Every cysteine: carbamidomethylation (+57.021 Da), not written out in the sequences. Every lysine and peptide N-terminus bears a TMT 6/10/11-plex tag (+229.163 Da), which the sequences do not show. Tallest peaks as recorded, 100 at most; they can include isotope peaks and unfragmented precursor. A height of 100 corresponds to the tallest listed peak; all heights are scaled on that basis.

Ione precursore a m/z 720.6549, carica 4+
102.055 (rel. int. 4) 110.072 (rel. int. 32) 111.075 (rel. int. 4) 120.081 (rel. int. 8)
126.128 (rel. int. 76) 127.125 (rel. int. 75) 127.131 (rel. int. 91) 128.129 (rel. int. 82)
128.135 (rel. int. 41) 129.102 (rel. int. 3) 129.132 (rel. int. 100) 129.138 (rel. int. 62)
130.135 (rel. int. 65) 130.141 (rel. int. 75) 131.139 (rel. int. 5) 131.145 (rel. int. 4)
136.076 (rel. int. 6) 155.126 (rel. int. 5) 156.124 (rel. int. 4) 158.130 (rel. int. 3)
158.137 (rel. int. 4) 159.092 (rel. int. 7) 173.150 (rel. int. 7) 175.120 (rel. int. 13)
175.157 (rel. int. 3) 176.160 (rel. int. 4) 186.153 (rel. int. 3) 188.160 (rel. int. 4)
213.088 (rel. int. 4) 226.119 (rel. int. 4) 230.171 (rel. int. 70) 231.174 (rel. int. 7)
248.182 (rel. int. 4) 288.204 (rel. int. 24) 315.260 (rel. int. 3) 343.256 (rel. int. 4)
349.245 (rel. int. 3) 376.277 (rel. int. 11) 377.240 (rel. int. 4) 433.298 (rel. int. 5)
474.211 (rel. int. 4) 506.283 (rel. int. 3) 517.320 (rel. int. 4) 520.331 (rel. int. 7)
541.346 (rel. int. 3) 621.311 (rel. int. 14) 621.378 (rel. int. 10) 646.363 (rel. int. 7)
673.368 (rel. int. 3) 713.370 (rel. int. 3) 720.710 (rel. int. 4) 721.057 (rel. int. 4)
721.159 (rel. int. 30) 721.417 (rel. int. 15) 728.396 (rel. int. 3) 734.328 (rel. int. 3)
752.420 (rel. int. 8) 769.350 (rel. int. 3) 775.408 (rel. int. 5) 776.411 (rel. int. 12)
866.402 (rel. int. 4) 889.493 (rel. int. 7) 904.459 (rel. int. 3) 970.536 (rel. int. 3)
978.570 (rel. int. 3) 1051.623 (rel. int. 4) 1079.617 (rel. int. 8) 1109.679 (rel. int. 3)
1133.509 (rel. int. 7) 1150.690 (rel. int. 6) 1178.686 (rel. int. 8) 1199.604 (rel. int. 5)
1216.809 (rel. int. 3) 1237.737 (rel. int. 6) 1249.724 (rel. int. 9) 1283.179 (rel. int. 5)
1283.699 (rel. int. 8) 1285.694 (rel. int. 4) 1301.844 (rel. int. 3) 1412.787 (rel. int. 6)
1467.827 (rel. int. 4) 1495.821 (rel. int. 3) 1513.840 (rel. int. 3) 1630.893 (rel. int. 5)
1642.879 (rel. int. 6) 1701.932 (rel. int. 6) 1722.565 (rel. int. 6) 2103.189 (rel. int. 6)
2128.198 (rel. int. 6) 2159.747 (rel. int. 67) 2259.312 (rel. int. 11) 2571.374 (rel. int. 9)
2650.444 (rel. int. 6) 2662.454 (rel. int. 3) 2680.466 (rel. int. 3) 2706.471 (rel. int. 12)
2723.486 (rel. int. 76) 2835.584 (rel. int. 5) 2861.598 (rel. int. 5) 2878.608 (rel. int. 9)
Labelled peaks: 376.277 = y1, 433.298 = y2, 520.331 = y3, 621.378 = y4, 752.420 = y5, 1109.679 = y6, 1237.737 = y7, 1467.827 = y9, 1630.893 = y10, 1701.932 = y11, 2259.312 = y14, 377.240 = b1, 506.283 = b2, 621.311 = b3, 978.570 = b4, 1079.617 = b5, 1178.686 = b6, 1249.724 = b7, 1412.787 = b8, 1513.840 = b9, 1642.879 = b10, 2128.198 = b12, 1495.821 = b9-H2O, 349.245 = a1, 1051.623 = a5, 1150.690 = a6, 102.055 = immonium E, 120.081 = immonium F, 136.076 = immonium Y, 230.171 = intact tag, 126.128 = reporter ion, 127.125 = reporter ion, 127.131 = reporter ion, 128.129 = reporter ion, 128.135 = reporter ion, 129.132 = reporter ion, 129.138 = reporter ion, 130.135 = reporter ion, 130.141 = reporter ion, 131.139 = reporter ion, 131.145 = reporter ion, 231.174 = intact tag M+1
Possible identities:
* FEDKTVAYTEQKMTSGK (high)
Modified residues: only the fixed ones
Chemical formula: C117[13C]16H215N25[15N]4O38S
Theoretical neutral mass: 2878.5922 Da
Protein match: Protein disulfide-isomerase A3 (PDIA3, P30101)
Location: 215-231
Taxon: Homo sapiens
Observed mass: 2878.590 Da

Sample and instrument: The analysed material came from Homo sapiens. Conditions of this sample: strain: iPSC line with NKX2-1 GFP and SFTPC tdTomato reporters; material: iPSC-derived alveolar epithelial type 2 cells; genotype: doxycycline-inducible KRAS G12D in AAVS1; extract: whole proteome; tmt mix: doxycycline vs vehicle. The peptides come from proteins digested with trypsin. Acquisition was done on Q Exactive HF-X. Fragment m/z values are singly charged equivalents where a charge could be assigned, and as recorded otherwise.